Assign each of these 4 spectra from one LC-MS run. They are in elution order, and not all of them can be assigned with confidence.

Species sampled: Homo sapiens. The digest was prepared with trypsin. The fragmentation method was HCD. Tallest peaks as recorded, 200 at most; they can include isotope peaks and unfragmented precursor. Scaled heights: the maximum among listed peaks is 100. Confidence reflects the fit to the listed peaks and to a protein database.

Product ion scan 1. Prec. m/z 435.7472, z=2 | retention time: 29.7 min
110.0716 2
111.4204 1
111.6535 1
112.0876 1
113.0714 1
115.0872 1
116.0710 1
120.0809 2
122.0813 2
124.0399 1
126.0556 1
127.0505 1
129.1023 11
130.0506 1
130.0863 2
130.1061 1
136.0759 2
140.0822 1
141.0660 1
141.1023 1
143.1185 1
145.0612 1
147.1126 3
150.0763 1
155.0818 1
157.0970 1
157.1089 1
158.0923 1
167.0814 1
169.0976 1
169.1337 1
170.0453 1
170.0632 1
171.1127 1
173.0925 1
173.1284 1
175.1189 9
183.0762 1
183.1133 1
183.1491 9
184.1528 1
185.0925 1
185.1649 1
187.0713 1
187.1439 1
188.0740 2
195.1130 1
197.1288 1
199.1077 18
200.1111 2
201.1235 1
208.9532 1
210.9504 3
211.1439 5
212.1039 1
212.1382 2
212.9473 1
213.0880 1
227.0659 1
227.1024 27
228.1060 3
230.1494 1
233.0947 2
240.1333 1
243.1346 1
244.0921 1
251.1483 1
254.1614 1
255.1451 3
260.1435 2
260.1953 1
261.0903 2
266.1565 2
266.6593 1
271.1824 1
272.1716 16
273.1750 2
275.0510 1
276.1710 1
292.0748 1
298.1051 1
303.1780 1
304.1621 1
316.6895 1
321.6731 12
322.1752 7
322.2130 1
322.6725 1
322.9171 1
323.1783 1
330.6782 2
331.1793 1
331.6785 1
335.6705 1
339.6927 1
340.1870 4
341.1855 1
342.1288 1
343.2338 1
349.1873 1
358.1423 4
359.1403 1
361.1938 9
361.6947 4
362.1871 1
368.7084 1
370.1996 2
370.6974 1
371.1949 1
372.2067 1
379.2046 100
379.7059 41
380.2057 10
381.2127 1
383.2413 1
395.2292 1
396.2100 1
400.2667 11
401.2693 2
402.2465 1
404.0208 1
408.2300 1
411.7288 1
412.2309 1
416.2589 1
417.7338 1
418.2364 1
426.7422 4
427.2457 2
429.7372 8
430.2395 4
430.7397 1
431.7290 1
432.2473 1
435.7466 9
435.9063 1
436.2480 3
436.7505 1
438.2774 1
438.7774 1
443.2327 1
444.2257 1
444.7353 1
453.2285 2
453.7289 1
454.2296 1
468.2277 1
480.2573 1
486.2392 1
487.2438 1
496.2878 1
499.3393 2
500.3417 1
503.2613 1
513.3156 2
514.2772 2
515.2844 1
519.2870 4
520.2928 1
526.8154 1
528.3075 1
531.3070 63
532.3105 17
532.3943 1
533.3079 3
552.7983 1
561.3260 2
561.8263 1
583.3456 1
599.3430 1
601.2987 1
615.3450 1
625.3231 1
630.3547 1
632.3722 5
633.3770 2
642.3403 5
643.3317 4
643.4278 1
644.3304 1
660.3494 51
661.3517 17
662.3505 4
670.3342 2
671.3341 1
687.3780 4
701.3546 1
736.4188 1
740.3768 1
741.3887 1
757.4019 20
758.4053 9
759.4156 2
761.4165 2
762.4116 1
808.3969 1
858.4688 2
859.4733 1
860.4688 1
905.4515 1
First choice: LPEMKPR
Confidence: confident
Formula: C38H67N11O10S; From protein: Protein AAR2 homolog (AAR2, Q9Y312)
Explained peaks:
175.1189  y(1)+
272.1716  y(2)+
400.2667  y(3)+
531.3070  y(4)+
266.1565  y(4)++
660.3494  y(5)+
330.6782  y(5)++
757.4019  y(6)+
379.2046  y(6)++
211.1439  b(2)+
340.1870  b(3)+
157.1089  y(1)-H2O+
158.0923  y(1)-NH3+
254.1614  y(2)-H2O+
255.1451  y(2)-NH3+
383.2413  y(3)-NH3+
514.2772  y(4)-NH3+
642.3403  y(5)-H2O+
321.6731  y(5)-H2O++
740.3768  y(6)-NH3+
370.1996  y(6)-H2O++
183.1491  a(2)+
426.7422  precursor-H2O++
435.7466  precursor++
199.1077  int(PE-CO)
227.1024  int(PE)
233.0947  int(EM-CO)
260.1435  int(MK)
261.0903  int(EM)
358.1423  int(PEM)
486.2392  int(PEMK)
112.0876  R-NH3 immonium
184.1528  a(2)+ 13C
200.1111  int(PE-CO) 13C
228.1060  int(PE) 13C
266.6593  y(4)++ 13C
273.1750  y(2)+ 13C
322.1752  y(5)-H2O++ 13C
331.1793  y(5)++ 13C
331.6785  y(5)++ 13C2
370.6974  y(6)-H2O++ 13C
379.7059  y(6)++ 13C
380.2057  y(6)++ 13C2
401.2693  y(3)+ 13C
427.2457  precursor-H2O++ 13C
436.2480  precursor++ 13C
436.7505  precursor++ 13C2
487.2438  int(PEMK) 13C
515.2844  y(4)-NH3+ 13C
532.3105  y(4)+ 13C
661.3517  y(5)+ 13C
662.3505  y(5)+ 13C2
758.4053  y(6)+ 13C
759.4156  y(6)+ 13C2

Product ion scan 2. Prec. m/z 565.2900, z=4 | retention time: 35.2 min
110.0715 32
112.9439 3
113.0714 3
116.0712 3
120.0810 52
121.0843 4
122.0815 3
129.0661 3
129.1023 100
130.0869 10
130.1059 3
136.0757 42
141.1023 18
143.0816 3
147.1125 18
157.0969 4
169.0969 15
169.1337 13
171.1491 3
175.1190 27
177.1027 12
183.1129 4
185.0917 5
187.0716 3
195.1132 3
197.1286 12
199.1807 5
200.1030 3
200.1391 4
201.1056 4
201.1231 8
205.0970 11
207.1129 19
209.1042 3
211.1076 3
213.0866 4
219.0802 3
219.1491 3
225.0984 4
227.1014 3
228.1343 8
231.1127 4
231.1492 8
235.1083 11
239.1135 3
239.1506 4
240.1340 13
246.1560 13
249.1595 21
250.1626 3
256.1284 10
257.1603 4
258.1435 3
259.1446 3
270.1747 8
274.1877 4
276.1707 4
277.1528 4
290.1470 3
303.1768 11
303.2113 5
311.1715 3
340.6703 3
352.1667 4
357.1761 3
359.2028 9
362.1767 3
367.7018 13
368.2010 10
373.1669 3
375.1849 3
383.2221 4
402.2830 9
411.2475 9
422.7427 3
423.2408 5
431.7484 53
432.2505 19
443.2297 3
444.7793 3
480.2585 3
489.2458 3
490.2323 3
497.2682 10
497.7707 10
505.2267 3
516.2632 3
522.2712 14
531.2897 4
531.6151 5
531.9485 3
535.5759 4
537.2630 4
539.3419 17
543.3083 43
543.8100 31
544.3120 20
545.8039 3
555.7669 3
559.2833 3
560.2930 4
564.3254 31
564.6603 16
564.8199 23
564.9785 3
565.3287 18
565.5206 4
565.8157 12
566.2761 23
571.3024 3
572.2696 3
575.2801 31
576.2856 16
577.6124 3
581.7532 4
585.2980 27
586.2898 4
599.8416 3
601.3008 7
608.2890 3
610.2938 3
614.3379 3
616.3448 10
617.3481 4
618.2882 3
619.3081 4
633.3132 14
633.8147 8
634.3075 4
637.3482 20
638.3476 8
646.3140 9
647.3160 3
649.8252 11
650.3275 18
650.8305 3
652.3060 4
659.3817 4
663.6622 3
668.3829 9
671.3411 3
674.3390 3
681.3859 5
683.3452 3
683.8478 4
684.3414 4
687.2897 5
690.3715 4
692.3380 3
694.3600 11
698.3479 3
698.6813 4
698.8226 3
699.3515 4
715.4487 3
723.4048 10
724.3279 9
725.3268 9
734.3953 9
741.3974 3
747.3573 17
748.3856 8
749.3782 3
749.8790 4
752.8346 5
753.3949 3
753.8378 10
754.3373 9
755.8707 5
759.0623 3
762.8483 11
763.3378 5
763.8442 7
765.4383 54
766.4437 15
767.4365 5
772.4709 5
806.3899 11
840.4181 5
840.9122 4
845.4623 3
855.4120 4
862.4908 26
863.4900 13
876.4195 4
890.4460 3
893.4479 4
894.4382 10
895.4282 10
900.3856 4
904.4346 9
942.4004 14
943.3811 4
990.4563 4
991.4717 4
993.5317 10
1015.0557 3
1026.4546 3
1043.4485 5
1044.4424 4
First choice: KFGFVDAQKEDMPPEHVRK
Confidence: confident
Formula: C101H156N28O29S; From protein: Pre-mRNA-processing-splicing factor 8 (PRPF8, Q6P2Q9)
Explained peaks:
147.1125  y(1)+
303.2113  y(2)+
402.2830  y(3)+
539.3419  y(4)+
270.1747  y(4)++
668.3829  y(5)+
765.4383  y(6)+
383.2221  y(6)++
862.4908  y(7)+
431.7484  y(7)++
993.5317  y(8)+
497.2682  y(8)++
619.3081  y(10)++
683.3452  y(11)++
522.2712  y(13)+++
840.4181  y(14)++
276.1707  b(2)+
480.2585  b(4)+
694.3600  b(6)+
893.4479  b(8)+
633.3132  b(11)++
747.3573  b(13)++
129.1023  y(1)-H2O+
130.0869  y(1)-NH3+
845.4623  y(7)-NH3+
422.7427  y(7)-H2O++
423.2408  y(7)-NH3++
610.2938  y(10)-H2O++
674.3390  y(11)-H2O++
259.1446  b(2)-NH3+
876.4195  b(8)-NH3+
352.1667  int(FGF)
110.0715  H immonium
120.0810  F immonium
121.0843  F immonium 13C
130.1059  y(1)-H2O+ 13C
432.2505  y(7)++ 13C
497.7707  y(8)++ 13C
633.8147  b(11)++ 13C
683.8478  y(11)++ 13C
766.4437  y(6)+ 13C
840.9122  y(14)++ 13C
863.4900  y(7)+ 13C

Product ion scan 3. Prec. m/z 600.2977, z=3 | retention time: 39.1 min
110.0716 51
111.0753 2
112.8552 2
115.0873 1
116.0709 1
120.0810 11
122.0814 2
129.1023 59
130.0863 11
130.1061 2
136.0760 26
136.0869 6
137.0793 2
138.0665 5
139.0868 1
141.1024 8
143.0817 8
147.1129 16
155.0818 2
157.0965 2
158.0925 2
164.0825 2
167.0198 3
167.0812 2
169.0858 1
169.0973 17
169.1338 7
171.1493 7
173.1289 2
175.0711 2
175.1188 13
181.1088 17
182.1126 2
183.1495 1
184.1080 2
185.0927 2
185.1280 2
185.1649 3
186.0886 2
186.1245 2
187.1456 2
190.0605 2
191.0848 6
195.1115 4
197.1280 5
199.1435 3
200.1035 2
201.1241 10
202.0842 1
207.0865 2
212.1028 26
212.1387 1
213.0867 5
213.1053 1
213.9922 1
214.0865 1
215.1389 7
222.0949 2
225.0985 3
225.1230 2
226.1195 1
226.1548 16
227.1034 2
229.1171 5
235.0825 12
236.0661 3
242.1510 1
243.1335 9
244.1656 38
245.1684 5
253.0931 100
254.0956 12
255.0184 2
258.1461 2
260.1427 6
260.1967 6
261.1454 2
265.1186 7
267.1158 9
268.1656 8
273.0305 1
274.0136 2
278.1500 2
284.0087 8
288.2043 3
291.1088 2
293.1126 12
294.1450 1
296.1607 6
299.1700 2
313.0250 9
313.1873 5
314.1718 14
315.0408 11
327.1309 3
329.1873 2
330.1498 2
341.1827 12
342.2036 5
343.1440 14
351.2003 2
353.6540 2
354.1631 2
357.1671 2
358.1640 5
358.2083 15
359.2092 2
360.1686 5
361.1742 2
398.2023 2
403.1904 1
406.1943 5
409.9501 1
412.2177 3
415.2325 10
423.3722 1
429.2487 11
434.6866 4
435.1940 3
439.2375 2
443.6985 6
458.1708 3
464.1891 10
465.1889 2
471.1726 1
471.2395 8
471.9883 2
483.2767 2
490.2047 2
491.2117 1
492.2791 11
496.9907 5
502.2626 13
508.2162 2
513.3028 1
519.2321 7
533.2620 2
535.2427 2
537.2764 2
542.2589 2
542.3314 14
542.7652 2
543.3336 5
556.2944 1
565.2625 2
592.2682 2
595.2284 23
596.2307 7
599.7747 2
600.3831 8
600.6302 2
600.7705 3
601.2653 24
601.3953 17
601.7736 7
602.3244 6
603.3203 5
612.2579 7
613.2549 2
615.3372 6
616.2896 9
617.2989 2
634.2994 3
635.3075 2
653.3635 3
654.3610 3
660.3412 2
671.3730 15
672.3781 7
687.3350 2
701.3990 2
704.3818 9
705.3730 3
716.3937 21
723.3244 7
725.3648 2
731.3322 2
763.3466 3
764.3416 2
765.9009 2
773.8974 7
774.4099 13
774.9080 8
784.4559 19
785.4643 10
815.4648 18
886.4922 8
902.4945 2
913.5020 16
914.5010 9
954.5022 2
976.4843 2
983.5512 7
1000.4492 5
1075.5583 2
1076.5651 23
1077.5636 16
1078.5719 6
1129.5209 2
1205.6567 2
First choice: HDPNMKYELQ[Deamidated]LANPK
Confidence: confident
Formula: C79H123N21O25S; From protein: Pre-mRNA-processing-splicing factor 8 (PRPF8, Q6P2Q9)
Explained peaks:
147.1129  y(1)+
244.1656  y(2)+
358.2083  y(3)+
429.2487  y(4)+
542.3314  y(5)+
671.3730  y(6)+
784.4559  y(7)+
913.5020  y(8)+
1076.5651  y(9)+
773.8974  y(13)++
253.0931  b(2)+
464.1891  b(4)+
595.2284  b(5)+
723.3244  b(6)+
443.6985  b(7)++
508.2162  b(8)++
129.1023  y(1)-H2O+
130.0863  y(1)-NH3+
226.1548  y(2)-H2O+
341.1827  y(3)-NH3+
412.2177  y(4)-NH3+
235.0825  b(2)-H2O+
353.6540  b(6)-NH3++
434.6866  b(7)-H2O++
225.0985  a(2)+
158.0925  int(AN-CO)
184.1080  int(PN-CO)
185.0927  int(DP-CO)
185.1280  int(LA)
186.0886  int(AN)
212.1028  int(PN)
213.0867  int(DP)
215.1389  int(EL-CO)
225.1230  int(EL-H2O)
243.1335  int(EL)
260.1427  int(MK)
265.1186  int(YE-CO)
293.1126  int(YE)
299.1700  int(LAN)
314.1718  int(Q[Deamidated]LA)
327.1309  int(DPN)
343.1440  int(PNM)
406.1943  int(YEL)
458.1708  int(DPNM)
471.2395  int(PNMK)
535.2427  int(YELQ[Deamidated])
634.2994  int(PNMKY)
763.3466  int(PNMKYE)
110.0716  H immonium
136.0760  Y immonium
111.0753  H immonium 13C
130.1061  y(1)-H2O+ 13C
137.0793  Y immonium 13C
213.1053  int(PN) 13C
245.1684  y(2)+ 13C
254.0956  b(2)+ 13C
261.1454  int(MK) 13C
359.2092  y(3)+ 13C
465.1889  b(4)+ 13C
543.3336  y(5)+ 13C
596.2307  b(5)+ 13C
635.3075  int(PNMKY) 13C
672.3781  y(6)+ 13C
785.4643  y(7)+ 13C
914.5010  y(8)+ 13C
1077.5636  y(9)+ 13C
1078.5719  y(9)+ 13C2

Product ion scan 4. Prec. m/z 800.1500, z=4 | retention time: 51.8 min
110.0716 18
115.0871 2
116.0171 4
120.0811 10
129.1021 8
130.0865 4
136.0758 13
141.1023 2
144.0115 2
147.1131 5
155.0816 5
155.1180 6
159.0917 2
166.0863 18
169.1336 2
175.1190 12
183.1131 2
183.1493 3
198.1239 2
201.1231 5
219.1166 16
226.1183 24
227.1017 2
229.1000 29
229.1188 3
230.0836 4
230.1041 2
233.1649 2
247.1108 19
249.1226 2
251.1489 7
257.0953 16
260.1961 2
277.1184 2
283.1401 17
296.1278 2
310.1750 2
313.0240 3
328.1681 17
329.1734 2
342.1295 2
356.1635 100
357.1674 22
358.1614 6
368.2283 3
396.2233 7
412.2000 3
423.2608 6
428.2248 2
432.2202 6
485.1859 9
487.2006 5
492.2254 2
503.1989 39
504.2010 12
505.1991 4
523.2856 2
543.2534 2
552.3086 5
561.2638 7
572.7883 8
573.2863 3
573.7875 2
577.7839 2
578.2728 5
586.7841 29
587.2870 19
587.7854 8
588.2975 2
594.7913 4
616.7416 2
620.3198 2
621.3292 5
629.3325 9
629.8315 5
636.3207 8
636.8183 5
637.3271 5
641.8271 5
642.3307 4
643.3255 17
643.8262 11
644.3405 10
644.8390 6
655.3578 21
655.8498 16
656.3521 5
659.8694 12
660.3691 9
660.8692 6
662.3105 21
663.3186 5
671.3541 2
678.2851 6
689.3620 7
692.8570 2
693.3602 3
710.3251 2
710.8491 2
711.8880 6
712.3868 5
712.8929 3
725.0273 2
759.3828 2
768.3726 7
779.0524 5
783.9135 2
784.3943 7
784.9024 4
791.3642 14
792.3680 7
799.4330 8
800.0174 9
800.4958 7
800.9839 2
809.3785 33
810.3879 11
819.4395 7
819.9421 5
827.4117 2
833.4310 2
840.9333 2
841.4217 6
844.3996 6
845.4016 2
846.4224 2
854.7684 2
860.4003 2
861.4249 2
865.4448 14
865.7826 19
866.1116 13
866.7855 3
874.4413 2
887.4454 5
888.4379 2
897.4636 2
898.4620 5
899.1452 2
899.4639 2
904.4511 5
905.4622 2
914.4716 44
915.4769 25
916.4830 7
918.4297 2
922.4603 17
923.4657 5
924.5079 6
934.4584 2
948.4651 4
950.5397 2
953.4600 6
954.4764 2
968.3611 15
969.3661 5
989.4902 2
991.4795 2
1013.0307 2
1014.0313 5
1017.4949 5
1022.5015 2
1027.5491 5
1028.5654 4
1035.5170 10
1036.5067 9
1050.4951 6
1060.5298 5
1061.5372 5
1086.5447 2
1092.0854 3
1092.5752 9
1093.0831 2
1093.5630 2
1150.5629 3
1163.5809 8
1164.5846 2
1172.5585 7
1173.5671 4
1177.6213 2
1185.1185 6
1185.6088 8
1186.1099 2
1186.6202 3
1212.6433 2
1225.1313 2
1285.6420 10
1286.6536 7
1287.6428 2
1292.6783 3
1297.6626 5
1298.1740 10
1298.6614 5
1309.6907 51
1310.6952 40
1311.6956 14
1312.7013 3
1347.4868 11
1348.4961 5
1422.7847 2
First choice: C[Carbamidomethyl]IVMVPQWGTHQTVHLPGQLPQHEYLK picked at isotope +1
Confidence: leaning
Close rivals: C[Carbamidomethyl]IVMVPQWGTHQ[Deamidated]TVHLPGQLPQHEYLK, doubtful; C[Carbamidomethyl]IVMVPQ[Deamidated]WGTHQTVHLPGQLPQHEYLK, doubtful
From protein: Pre-mRNA-processing-splicing factor 8 (PRPF8, Q6P2Q9)
Explained peaks for the leading candidate:
147.1131  y(1)+
260.1961  y(2)+
423.2608  y(3)+
552.3086  y(4)+
689.3620  y(5)+
914.4716  y(7)+
1027.5491  y(8)+
1212.6433  y(10)+
1309.6907  y(11)+
655.3578  y(11)++
1422.7847  y(12)+
711.8880  y(12)++
1013.0307  y(17)++
1092.0854  y(19)++
1185.1185  y(20)++
1297.6626  y(22)++
865.4448  y(22)+++
898.4620  y(23)+++
1172.5585  b(10)+
1017.4949  b(26)+++
129.1021  y(1)-H2O+
130.0865  y(1)-NH3+
671.3541  y(5)-H2O+
897.4636  y(7)-NH3+
1292.6783  y(11)-NH3+
710.3251  b(12)-H2O++
283.1401  int(PGQ)
328.1681  int(MVP)
396.2233  int(LPGQ)
412.2000  int(PQW)
543.2534  int(HEYL)
768.3726  int(PQHEYL)
110.0716  H immonium
136.0758  Y immonium
159.0917  W immonium
329.1734  int(MVP) 13C
712.3868  y(12)++ 13C
712.8929  y(12)++ 13C2
865.7826  y(22)+++ 13C
866.1116  y(22)+++ 13C2
915.4769  y(7)+ 13C
916.4830  y(7)+ 13C2
1173.5671  b(10)+ 13C
1298.1740  y(22)++ 13C
1310.6952  y(11)+ 13C
1311.6956  y(11)+ 13C2
1312.7013  y(11)+ 13C3